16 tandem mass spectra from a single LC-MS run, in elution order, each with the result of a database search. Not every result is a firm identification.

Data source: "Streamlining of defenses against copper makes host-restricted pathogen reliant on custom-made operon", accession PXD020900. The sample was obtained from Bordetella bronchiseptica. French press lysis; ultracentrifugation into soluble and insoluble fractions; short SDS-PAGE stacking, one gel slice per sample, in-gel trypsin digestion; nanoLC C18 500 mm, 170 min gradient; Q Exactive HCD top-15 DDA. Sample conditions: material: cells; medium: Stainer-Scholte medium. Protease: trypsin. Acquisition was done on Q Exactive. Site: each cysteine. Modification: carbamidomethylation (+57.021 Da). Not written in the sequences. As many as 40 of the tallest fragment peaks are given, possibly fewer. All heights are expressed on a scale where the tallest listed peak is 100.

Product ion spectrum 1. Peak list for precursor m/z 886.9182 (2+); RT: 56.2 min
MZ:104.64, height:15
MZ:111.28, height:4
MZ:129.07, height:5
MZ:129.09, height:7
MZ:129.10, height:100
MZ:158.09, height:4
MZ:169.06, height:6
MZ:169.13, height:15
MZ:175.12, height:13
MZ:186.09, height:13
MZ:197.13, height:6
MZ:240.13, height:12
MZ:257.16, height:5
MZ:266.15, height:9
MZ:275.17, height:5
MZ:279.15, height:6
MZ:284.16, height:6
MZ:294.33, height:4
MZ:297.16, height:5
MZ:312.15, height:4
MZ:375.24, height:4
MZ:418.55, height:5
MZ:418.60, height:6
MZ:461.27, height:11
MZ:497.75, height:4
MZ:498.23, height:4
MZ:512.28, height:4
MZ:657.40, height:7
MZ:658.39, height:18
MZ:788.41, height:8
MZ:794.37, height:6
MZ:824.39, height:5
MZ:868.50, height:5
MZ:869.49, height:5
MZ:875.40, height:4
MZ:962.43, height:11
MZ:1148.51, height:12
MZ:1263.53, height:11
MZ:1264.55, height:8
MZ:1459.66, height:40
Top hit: GQKPVDWSGEQNNASR
Posterior probability: 0.90
Mass error: -1.1 ppm
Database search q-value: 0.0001
Neutral mass: 1771.822 Da
Order not fixed by the main ion series: G1-Q2, P4-V5, G9-S15
Matched peaks: 158.09 is a2, 169.06 is b2-NH3, 175.12 is y1, 186.09 is b2, 297.16 is b3-NH3, 312.15 is int PVD, 498.23 is int PVDW, 794.37 is y14++, 875.40 is y8, 962.43 is y9, 1148.51 is y10, 1263.53 is y11, 1459.66 is y13

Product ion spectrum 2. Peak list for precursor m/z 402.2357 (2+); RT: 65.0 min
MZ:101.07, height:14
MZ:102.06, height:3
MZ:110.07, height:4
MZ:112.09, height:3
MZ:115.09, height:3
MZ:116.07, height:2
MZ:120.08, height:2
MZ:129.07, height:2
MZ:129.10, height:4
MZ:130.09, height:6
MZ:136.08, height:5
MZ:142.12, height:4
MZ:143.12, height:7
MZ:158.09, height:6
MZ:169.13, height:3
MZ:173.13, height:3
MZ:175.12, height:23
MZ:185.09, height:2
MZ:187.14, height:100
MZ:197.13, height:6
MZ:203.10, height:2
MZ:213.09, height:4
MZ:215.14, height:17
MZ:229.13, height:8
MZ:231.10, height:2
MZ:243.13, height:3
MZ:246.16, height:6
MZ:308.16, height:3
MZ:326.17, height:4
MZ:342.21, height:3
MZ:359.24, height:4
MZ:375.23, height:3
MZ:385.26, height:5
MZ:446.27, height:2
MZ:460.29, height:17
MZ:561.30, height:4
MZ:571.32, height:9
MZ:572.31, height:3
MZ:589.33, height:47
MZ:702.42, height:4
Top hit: TLETLAR
Posterior probability: 0.99
Mass error: +2.5 ppm
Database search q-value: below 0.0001
Neutral mass: 802.457 Da
Order not fixed by the main ion series: none
Matched peaks: 102.06 is E immonium, 112.09 is R-NH3 immonium, 158.09 is y1-NH3, 175.12 is y1, 187.14 is a2, 197.13 is b2-H2O, 203.10 is int ET-CO, 213.09 is int ET-H2O, 215.14 is b2, 229.13 is y2-NH3, 231.10 is int ET, 243.13 is int LE, 246.16 is y2, 326.17 is b3-H2O, 342.21 is y3-NH3, 359.24 is y3, 460.29 is y4, 571.32 is y5-H2O, 589.33 is y5, 702.42 is y6

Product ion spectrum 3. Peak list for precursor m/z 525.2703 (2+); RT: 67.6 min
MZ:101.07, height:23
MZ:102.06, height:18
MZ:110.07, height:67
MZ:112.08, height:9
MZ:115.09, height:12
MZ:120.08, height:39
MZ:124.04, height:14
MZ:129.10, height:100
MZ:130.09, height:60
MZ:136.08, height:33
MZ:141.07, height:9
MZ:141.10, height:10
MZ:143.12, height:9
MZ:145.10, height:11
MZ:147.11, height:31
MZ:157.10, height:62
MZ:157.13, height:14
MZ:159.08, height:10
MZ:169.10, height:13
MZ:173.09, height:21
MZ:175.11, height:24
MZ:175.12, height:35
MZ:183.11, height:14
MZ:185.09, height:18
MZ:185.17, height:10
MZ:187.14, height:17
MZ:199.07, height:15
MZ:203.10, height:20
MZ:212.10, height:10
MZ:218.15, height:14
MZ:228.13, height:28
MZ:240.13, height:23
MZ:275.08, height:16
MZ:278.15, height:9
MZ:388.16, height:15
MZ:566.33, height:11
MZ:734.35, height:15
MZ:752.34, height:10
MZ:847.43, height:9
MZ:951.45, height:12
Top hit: TTICNIEKA
Posterior probability: 0.90
Mass error: +3.6 ppm
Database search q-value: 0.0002
Neutral mass: 1048.526 Da
Order not fixed by the main ion series: C4-E7, K8-A9
Matched peaks: 102.06 is E immonium, 175.11 is a2, 185.09 is b2-H2O, 203.10 is b2, 218.15 is y2, 734.35 is y6, 847.43 is y7

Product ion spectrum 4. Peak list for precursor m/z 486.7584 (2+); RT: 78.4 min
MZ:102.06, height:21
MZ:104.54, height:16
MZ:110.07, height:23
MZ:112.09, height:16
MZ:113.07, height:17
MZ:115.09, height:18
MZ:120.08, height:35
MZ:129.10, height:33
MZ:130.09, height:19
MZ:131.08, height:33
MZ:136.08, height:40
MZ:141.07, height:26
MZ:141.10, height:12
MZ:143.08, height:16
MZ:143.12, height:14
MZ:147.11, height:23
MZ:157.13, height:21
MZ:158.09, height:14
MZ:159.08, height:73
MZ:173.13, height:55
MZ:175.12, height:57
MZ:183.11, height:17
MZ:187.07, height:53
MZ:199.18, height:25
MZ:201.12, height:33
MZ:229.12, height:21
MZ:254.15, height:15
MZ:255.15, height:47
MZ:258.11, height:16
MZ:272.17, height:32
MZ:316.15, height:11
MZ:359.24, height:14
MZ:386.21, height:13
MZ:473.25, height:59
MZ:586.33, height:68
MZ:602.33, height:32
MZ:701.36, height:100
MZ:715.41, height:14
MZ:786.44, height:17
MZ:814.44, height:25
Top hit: ASLDLSNPR
Posterior probability: 0.99
Mass error: -1.4 ppm
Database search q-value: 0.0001
Neutral mass: 971.502 Da
Order not fixed by the main ion series: A1-S2, L3-D4
Matched peaks: 112.09 is R-NH3 immonium, 131.08 is a2, 141.07 is b2-H2O, 158.09 is y1-NH3, 159.08 is b2, 173.13 is int SL-CO, 175.12 is y1, 183.11 is int SL-H2O, 201.12 is int SL, 229.12 is int LD, 254.15 is b3-H2O, 255.15 is y2-NH3, 272.17 is y2, 316.15 is int SLD, 386.21 is y3, 473.25 is y4, 586.33 is y5, 814.44 is y7

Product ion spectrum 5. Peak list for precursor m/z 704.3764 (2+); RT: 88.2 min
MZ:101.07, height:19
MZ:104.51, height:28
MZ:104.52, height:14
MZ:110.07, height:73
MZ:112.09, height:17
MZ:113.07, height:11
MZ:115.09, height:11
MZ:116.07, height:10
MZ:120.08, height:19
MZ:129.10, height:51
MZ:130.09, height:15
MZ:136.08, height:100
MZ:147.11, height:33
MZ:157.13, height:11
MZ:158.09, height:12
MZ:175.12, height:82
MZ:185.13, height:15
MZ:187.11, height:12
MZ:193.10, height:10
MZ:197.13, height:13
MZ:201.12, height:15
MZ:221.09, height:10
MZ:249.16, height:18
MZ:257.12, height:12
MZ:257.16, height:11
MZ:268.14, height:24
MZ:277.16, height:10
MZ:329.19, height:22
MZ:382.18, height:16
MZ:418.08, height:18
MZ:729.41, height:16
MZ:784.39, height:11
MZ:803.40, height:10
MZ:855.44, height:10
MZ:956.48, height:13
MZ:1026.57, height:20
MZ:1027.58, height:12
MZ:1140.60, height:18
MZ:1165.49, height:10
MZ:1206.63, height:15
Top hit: [-17.0265]-QRNPAQANALSVR
Posterior probability: 0.90
Mass error: +0.3 ppm
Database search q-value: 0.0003
Neutral mass: 1406.738 Da
Order not fixed by the main ion series: Q1-R2, P4-V12
Matched peaks: 101.07 is Q immonium, 112.09 is R-NH3 immonium, 158.09 is y1-NH3, 175.12 is y1, 257.12 is int ANA, 257.16 is y2-NH3, 268.14 is b2, 382.18 is b3, 1026.57 is y10, 1140.60 is y11

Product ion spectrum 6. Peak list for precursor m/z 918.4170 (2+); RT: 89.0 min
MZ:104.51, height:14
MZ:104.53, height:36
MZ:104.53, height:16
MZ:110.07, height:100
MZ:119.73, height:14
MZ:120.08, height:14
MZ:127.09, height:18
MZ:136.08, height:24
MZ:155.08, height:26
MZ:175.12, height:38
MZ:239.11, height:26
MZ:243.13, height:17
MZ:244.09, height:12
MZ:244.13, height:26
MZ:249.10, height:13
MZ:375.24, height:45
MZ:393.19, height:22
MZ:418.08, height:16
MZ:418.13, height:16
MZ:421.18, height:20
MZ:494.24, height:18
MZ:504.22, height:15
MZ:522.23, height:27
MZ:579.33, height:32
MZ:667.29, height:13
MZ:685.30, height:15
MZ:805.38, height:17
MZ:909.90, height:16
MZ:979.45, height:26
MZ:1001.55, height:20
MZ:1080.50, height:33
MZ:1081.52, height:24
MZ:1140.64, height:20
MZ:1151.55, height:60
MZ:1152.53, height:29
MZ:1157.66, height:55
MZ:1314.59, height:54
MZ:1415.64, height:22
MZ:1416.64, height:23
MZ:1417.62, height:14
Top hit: GPEHTYATSSPSMDISR
Posterior probability: 0.99
Mass error: +2.1 ppm
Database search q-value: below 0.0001
Neutral mass: 1834.819 Da
Order not fixed by the main ion series: G1-P2, E3-H4, P11-D14, I15-S16
Matched peaks: 110.07 is H immonium, 127.09 is a2, 136.08 is Y immonium, 155.08 is b2, 175.12 is y1, 239.11 is int HT, 375.24 is y3, 393.19 is a4, 421.18 is b4, 494.24 is a5, 504.22 is b5-H2O, 522.23 is b5, 667.29 is b6-H2O, 685.30 is b6, 805.38 is y7, 909.90 is precursor-NH3++, 979.45 is y9, 1080.50 is y10, 1151.55 is y11, 1314.59 is y12, 1415.64 is y13, 1416.64 is y13 isotope

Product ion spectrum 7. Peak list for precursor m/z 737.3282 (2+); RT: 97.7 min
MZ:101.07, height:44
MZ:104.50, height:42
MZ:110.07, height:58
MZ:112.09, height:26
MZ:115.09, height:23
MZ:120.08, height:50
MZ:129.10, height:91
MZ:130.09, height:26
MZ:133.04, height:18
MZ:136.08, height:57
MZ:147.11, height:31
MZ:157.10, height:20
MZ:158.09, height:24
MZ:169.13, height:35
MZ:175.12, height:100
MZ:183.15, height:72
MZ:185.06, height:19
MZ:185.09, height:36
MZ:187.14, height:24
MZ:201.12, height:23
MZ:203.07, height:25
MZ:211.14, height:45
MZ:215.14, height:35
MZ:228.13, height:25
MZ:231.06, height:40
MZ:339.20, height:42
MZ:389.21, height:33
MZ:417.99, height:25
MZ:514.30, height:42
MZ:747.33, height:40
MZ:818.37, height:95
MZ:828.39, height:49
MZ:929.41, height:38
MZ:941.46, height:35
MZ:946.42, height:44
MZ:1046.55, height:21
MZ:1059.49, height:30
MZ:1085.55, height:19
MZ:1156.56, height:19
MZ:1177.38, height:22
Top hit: DDSPLQANEDVDR
Posterior probability: 0.99
Mass error: +2.7 ppm
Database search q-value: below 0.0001
Neutral mass: 1472.642 Da
Order not fixed by the main ion series: P4-L5, N8-D10, V11-D12
Matched peaks: 101.07 is Q immonium, 112.09 is R-NH3 immonium, 158.09 is y1-NH3, 175.12 is y1, 203.07 is a2, 231.06 is b2, 339.20 is int PLQ, 389.21 is y3, 747.33 is y6, 818.37 is y7, 929.41 is y8-NH3, 946.42 is y8, 1156.56 is y10

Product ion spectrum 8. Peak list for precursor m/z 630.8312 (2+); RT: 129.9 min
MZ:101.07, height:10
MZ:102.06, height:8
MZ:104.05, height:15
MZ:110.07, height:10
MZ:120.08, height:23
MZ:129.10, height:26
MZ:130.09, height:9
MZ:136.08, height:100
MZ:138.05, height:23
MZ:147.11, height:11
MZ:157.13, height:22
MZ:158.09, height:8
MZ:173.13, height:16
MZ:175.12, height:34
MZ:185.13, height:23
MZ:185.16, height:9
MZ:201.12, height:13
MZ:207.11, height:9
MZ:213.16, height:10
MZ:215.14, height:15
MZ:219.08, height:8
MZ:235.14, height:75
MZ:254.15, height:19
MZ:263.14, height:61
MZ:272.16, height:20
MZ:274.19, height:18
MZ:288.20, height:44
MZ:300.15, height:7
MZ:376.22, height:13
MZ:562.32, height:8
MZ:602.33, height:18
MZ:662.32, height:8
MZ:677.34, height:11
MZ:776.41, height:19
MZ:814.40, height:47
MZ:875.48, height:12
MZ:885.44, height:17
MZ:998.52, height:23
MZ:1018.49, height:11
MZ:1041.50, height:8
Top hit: YVLAPDQADLR
Posterior probability: 0.99
Mass error: -2.5 ppm
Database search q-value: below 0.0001
Neutral mass: 1259.648 Da
Order not fixed by the main ion series: Y1-V2, P5-D6, Q7-D9
Matched peaks: 101.07 is Q immonium, 136.08 is Y immonium, 158.09 is y1-NH3, 175.12 is y1, 185.16 is int VL-CO, 213.16 is int VL, 235.14 is a2, 263.14 is b2, 288.20 is y2, 300.15 is int ADL, 376.22 is b3, 602.33 is y5, 814.40 is y7, 885.44 is y8, 998.52 is y9
Probable co-eluting peptide: IASLVVDSSQIK, 2+, precursor 630.36. Ions: 147.11 is y1, 185.13 is b2, 272.16 is b3, 562.32 is y5, 677.34 is y6, 776.41 is y7, 875.48 is y8

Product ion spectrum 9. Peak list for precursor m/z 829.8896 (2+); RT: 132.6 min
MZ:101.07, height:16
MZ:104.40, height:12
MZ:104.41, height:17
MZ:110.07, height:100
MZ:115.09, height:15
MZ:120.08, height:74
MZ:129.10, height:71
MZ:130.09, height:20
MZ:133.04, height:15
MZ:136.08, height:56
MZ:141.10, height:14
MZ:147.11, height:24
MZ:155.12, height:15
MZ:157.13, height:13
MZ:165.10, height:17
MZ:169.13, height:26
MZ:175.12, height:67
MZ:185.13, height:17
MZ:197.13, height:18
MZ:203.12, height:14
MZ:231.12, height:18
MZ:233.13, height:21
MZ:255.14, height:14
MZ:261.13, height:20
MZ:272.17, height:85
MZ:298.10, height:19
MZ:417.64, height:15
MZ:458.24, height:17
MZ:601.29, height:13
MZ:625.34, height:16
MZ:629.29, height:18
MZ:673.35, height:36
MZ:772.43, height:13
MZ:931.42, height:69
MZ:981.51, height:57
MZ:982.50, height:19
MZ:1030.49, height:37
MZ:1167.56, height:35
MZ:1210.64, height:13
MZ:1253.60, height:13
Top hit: LAFCHVTGWEGEPR
Posterior probability: 0.99
Mass error: -1.5 ppm
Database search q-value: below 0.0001
Neutral mass: 1657.765 Da
Order not fixed by the main ion series: L1-A2, F3-C4, T7-E10, G11-E12
Matched peaks: 110.07 is H immonium, 120.08 is F immonium, 133.04 is C(cam) immonium, 157.13 is a2, 175.12 is y1, 185.13 is b2, 255.14 is y2-NH3, 272.17 is y2, 298.10 is int CH, 458.24 is y4, 601.29 is a5, 629.29 is b5, 931.42 is y8, 1030.49 is y9, 1167.56 is y10

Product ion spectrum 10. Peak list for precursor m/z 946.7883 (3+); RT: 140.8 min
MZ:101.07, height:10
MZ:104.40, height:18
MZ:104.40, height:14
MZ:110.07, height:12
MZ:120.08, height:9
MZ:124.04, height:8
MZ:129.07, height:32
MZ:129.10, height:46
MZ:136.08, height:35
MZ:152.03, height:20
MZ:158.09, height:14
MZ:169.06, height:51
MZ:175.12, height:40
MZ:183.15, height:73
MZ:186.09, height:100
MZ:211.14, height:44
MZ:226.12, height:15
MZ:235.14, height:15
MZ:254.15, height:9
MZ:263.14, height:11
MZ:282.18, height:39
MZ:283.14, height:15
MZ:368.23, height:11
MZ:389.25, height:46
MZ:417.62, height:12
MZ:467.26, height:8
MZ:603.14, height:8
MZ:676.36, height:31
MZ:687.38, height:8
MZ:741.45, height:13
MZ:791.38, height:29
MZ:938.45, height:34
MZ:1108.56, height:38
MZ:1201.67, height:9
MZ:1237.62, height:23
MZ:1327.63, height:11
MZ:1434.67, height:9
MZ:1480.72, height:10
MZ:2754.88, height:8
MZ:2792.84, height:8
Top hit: GQPLAYNKDNQEDKEGLFDTADTLR
Posterior probability: 0.90
Mass error: -1.3 ppm
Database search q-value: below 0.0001
Neutral mass: 2837.343 Da
Order not fixed by the main ion series: G1-Q2, L4-A5, Y6-E12, D13-K14, G16-L17, T20-D22, T23-L24
Matched peaks: 101.07 is Q immonium, 120.08 is F immonium, 136.08 is Y immonium, 158.09 is a2, 169.06 is b2-NH3, 175.12 is y1, 183.15 is int PL-CO, 186.09 is b2, 211.14 is int PL, 226.12 is int QP, 282.18 is int PLA, 283.14 is b3, 389.25 is y3, 467.26 is b5, 676.36 is y6, 687.38 is int PLAYNK, 791.38 is y7, 938.45 is y8, 1108.56 is y10, 1237.62 is y11, 1480.72 is y13

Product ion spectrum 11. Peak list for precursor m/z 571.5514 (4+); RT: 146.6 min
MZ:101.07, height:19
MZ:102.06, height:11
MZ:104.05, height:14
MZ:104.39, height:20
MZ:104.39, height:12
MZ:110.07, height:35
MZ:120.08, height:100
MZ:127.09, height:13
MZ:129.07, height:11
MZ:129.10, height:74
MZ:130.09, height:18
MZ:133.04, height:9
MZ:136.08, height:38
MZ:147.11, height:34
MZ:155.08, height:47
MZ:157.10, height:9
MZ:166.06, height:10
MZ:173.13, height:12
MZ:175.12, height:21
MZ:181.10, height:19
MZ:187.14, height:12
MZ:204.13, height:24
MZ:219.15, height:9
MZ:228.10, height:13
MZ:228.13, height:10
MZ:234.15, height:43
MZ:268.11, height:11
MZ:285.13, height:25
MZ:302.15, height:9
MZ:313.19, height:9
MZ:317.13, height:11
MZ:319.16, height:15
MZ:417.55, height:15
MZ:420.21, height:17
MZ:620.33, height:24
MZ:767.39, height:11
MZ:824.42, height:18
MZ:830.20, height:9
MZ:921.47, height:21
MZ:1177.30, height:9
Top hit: KKGFVQCGVSTGIPGFSIADSK
Posterior probability: 0.90
Mass error: +1.6 ppm
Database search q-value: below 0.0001
Neutral mass: 2282.176 Da
Order not fixed by the main ion series: G3-I13, S17-I18, A19-D20
Matched peaks: 101.07 is Q immonium, 120.08 is F immonium, 127.09 is int PG-CO, 129.10 is b2++, 130.09 is y1-NH3, 133.04 is C(cam) immonium, 147.11 is y1, 155.08 is int PG, 157.10 is int GV, 228.13 is int VQ, 234.15 is y2, 302.15 is y6-NH3++, 317.13 is int CGV, 420.21 is y4, 620.33 is y6, 767.39 is y7, 824.42 is y8, 921.47 is y9

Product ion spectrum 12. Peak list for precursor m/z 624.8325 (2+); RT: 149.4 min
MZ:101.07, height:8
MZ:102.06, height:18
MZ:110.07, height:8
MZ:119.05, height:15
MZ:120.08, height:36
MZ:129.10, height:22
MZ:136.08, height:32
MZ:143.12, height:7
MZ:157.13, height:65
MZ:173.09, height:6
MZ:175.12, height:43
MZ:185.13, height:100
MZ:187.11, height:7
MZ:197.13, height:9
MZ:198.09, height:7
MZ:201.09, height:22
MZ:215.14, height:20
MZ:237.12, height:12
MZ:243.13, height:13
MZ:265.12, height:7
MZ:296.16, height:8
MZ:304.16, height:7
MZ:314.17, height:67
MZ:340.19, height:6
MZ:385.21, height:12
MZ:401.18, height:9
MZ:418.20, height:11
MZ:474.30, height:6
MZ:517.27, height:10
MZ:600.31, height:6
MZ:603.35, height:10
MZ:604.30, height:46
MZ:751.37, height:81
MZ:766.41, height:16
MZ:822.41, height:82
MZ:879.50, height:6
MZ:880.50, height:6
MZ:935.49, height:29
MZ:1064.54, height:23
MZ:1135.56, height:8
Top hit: LAELAFSVNER
Posterior probability: 0.99
Mass error: -0.4 ppm
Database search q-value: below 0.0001
Neutral mass: 1247.650 Da
Order not fixed by the main ion series: L1-A2
Matched peaks: 102.06 is E immonium, 120.08 is F immonium, 157.13 is a2, 173.09 is int AE-CO, 175.12 is y1, 185.13 is b2, 187.11 is int SV, 201.09 is int AE, 215.14 is int EL-CO, 243.13 is int EL, 296.16 is b3-H2O, 304.16 is y2, 314.17 is b3, 385.21 is int AELA, 401.18 is y3-NH3, 418.20 is y3, 517.27 is y4, 604.30 is y5, 751.37 is y6, 822.41 is y7, 935.49 is y8, 1064.54 is y9
Probable co-eluting peptide: KVNNFTTGQIYESVLR, 3+, precursor 623.67. Ions: 474.30 is y4, 603.35 is y5, 766.41 is y6, 879.50 is y7

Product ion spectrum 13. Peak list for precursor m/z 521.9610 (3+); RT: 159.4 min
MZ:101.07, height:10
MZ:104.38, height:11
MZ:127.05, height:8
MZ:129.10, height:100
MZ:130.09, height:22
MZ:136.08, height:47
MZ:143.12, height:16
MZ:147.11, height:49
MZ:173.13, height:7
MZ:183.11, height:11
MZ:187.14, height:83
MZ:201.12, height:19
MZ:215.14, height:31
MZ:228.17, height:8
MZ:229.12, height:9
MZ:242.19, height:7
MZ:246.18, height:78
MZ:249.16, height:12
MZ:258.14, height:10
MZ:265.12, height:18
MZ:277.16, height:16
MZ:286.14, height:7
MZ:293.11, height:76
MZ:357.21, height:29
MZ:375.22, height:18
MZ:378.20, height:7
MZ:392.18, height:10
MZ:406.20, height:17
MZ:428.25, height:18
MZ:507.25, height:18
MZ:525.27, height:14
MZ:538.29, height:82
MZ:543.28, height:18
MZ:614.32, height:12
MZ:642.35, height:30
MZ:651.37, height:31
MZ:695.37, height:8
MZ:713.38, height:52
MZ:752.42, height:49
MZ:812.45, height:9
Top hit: GDLKEVAVTIYEVK
Posterior probability: 0.99
Mass error: +3.6 ppm
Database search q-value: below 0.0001
Neutral mass: 1562.861 Da
Order not fixed by the main ion series: G1-L3, K4-E5
Matched peaks: 129.10 is y1-H2O, 130.09 is y1-NH3, 136.08 is Y immonium, 147.11 is y1, 173.13 is int VT-CO, 183.11 is int VT-H2O, 187.14 is int TI-CO, 201.12 is int VT, 215.14 is int TI, 228.17 is y2-H2O, 229.12 is int DL, 242.19 is int LK, 246.18 is y2, 249.16 is int IY-CO, 258.14 is a3, 265.12 is int YE-CO, 277.16 is int IY, 286.14 is b3, 293.11 is int YE, 357.21 is y3-H2O, 375.22 is y3, 378.20 is int TIY, 392.18 is int YEV, 406.20 is int IYE, 428.25 is int KEVA, 507.25 is int TIYE, 525.27 is b5-H2O, 538.29 is y4, 543.28 is b5, 642.35 is b6, 651.37 is y5, 695.37 is b7-H2O, 713.38 is b7, 752.42 is y6, 812.45 is b8

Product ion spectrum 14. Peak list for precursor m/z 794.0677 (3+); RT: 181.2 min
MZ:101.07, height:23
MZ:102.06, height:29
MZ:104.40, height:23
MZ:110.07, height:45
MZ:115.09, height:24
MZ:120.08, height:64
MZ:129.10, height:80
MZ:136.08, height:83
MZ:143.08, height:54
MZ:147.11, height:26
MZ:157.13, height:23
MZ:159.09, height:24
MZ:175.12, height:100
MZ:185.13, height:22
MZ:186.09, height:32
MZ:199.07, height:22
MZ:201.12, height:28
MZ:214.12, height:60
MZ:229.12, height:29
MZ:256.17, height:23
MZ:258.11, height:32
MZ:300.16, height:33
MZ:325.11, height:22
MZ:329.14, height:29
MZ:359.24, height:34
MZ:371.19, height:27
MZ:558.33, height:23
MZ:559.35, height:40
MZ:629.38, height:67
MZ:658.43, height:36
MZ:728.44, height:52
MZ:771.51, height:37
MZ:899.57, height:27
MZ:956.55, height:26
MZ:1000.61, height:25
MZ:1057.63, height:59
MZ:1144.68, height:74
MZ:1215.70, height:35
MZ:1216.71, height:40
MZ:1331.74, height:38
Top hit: ESGNLDSAIRDHEDIVAALAQR
Posterior probability: 0.60
Neutral mass: 2379.181 Da
Matched peaks: 101.07 is Q immonium, 102.06 is a1, 110.07 is H immonium, 175.12 is y1, 199.07 is b2-H2O, 558.33 is y5, 629.38 is y6, 728.44 is y7, 956.55 is y9
Probable co-eluting peptide: AALDASGTQIVTVAIR, 2+, precursor 793.45. Ions: 143.08 is b2, 256.17 is b3, 359.24 is y3, 371.19 is b4, 559.35 is y5, 658.43 is y6, 771.51 is y7, 899.57 is y8, 1000.61 is y9, 1057.63 is y10, 1144.68 is y11, 1215.70 is y12

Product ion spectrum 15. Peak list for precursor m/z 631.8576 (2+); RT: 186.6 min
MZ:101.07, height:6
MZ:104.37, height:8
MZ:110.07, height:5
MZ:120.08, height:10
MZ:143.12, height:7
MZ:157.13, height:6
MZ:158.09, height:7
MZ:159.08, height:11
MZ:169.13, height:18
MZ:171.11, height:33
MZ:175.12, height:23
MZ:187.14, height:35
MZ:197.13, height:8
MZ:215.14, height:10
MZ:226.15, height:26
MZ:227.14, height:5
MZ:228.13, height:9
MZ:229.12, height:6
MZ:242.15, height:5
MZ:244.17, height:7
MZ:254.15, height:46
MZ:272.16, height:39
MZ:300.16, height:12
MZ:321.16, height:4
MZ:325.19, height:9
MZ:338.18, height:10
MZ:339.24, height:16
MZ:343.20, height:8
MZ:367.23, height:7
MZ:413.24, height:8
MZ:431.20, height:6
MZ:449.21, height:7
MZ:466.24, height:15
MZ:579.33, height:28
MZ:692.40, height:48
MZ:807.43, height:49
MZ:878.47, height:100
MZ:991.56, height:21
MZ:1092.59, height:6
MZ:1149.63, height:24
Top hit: IGTIADLIQYR
Posterior probability: 0.99
Mass error: -1.9 ppm
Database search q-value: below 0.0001
Neutral mass: 1261.701 Da
Order not fixed by the main ion series: none
Matched peaks: 101.07 is Q immonium, 143.12 is a2, 158.09 is y1-NH3, 159.08 is int GT, 171.11 is b2, 175.12 is y1, 187.14 is int TI-CO, 197.13 is int TI-H2O, 215.14 is int TI, 229.12 is int DL, 242.15 is int IQ, 244.17 is a3, 254.15 is b3-H2O, 272.16 is b3, 300.16 is int IAD, 321.16 is y2-NH3, 338.18 is y2, 343.20 is int GTIA, 367.23 is b4-H2O, 413.24 is int IADL, 449.21 is y3-NH3, 466.24 is y3, 579.33 is y4, 692.40 is y5, 807.43 is y6, 878.47 is y7, 991.56 is y8, 1092.59 is y9, 1149.63 is y10

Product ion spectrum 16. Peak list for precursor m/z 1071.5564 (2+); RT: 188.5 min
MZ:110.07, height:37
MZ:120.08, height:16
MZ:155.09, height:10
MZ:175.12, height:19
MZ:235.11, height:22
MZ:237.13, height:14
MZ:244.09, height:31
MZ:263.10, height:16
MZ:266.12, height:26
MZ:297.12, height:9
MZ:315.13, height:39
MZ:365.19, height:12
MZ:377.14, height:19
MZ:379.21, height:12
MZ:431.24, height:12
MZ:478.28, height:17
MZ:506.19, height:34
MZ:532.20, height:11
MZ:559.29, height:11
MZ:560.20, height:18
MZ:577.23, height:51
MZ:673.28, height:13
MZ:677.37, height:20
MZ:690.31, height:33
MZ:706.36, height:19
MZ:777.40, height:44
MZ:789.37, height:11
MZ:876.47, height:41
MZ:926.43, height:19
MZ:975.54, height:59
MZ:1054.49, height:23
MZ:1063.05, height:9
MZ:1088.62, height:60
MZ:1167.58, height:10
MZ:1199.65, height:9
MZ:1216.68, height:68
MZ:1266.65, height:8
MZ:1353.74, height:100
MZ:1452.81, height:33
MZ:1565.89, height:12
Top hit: DFNEALVHQIVVAFQANAR
Posterior probability: 0.99
Mass error: -1.7 ppm
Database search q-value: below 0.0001
Neutral mass: 2141.098 Da
Order not fixed by the main ion series: D1-F2, A16-A18
Matched peaks: 110.07 is H immonium, 120.08 is F immonium, 175.12 is y1, 235.11 is a2, 237.13 is int VH, 244.09 is int NE, 263.10 is b2, 266.12 is int HQ, 297.12 is int NEA-H2O, 315.13 is int NEA, 365.19 is int VHQ, 377.14 is b3, 379.21 is int HQI, 431.24 is y4, 478.28 is int LVHQ, 506.19 is b4, 559.29 is y5, 560.20 is b5-NH3, 577.23 is b5, 673.28 is b6-NH3, 677.37 is y12++, 690.31 is b6, 706.36 is y6, 777.40 is y7, 789.37 is b7, 876.47 is y8, 926.43 is b8, 975.54 is y9, 1054.49 is b9, 1063.05 is precursor-NH3++, 1088.62 is y10, 1167.58 is b10, 1199.65 is y11-NH3, 1216.68 is y11, 1266.65 is b11, 1353.74 is y12, 1452.81 is y13, 1565.89 is y14